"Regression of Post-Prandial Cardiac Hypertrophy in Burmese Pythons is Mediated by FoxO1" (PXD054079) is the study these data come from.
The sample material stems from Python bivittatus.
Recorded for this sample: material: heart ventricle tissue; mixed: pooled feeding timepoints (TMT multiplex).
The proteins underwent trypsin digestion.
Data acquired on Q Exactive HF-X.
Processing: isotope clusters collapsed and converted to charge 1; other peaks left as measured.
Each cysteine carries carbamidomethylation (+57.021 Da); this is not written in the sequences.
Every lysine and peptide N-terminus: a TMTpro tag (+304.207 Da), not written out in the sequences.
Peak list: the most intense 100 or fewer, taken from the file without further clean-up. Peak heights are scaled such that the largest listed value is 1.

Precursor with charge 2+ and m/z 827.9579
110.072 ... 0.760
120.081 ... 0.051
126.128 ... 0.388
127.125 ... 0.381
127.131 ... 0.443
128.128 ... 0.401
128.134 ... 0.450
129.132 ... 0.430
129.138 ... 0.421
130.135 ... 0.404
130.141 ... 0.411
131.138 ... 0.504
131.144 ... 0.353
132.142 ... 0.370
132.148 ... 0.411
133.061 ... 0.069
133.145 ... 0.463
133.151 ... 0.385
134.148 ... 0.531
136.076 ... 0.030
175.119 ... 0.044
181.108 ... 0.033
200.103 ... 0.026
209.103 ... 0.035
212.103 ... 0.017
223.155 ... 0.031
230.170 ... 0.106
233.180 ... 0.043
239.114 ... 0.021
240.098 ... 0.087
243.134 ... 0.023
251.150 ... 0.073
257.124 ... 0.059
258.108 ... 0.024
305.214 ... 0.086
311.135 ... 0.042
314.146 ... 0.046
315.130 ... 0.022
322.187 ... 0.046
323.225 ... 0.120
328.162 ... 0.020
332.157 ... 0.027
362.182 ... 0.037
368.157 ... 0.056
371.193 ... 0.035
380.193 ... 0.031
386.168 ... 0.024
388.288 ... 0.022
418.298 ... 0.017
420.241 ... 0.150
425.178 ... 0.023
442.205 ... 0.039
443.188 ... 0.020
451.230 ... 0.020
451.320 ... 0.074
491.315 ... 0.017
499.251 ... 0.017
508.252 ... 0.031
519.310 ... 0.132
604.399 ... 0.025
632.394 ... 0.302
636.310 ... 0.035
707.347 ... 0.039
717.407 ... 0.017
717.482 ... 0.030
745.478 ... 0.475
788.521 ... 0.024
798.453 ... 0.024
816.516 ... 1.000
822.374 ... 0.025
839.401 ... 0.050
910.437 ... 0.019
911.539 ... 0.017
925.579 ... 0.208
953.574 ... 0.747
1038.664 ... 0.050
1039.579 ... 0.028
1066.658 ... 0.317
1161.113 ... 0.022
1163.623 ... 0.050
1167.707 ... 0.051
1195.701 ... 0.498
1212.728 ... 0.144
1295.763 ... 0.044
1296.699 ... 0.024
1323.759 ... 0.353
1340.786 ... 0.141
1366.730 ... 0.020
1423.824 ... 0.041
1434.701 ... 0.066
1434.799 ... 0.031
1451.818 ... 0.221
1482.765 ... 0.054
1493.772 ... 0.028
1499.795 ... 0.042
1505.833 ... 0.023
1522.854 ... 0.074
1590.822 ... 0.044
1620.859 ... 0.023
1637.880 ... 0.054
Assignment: DVLLAHLEQQAN (0.99)
Theoretical neutral mass: 1653.9011 Da
Error: +0.1 ppm
Matched intensity: 90%
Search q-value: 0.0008
Protein match: Tropomodulin-1 isoform X2 (TMOD1, A0A9F5JAH7)
Location: 65-76
Taxon: Python bivittatus
Neutral mass: 1653.901 Da
Peptide ends: one end was not made by the enzyme
Stretches of unproven order: none
Fragment annotation:
imm H: 110.07
reporter: 126.13
reporter: 127.13
reporter: 127.13
reporter: 128.13
reporter: 128.13
reporter: 129.13
reporter: 129.14
reporter: 130.14
reporter: 130.14
reporter: 131.14
reporter: 131.14
reporter: 132.14
reporter: 132.15
reporter: 133.15
reporter: 133.15
reporter: 134.15
internal AH-CO: 181.11
internal QA: 200.10
internal AH: 209.10
internal HL-CO: 223.16
internal EQ-H2O: 240.10
internal LE: 243.13
internal HL: 251.15
internal QQ: 257.12
internal EQ: 258.11
cleaved tag: 305.21
y3-H2O: 314.15
y3-NH3: 315.13
internal LAH: 322.19
internal QQA: 328.16
y3: 332.16
internal HLE-H2O: 362.18
internal EQQ-H2O: 368.16
internal LEQ: 371.19
internal HLE: 380.19
internal EQQ: 386.17
b1: 420.24
y4-H2O: 442.21
y4-NH3: 443.19
internal AHLE: 451.23
a2: 491.32
internal LEQQ: 499.25
internal HLEQ: 508.25
b2: 519.31
a3: 604.40
b3: 632.39
b10-H2O²⁺: 717.41
a4: 717.48
b4: 745.48
a5: 788.52
b5: 816.52
y7-NH3: 822.37
y7: 839.40
y8: 910.44
a6: 925.58
b6: 953.57
a7: 1038.66
b7: 1066.66
a8: 1167.71
b8: 1195.70
a9: 1295.76
b9: 1323.76
a10: 1423.82
b10-NH3: 1434.80
b10: 1451.82
b11-NH3: 1505.83
b11: 1522.85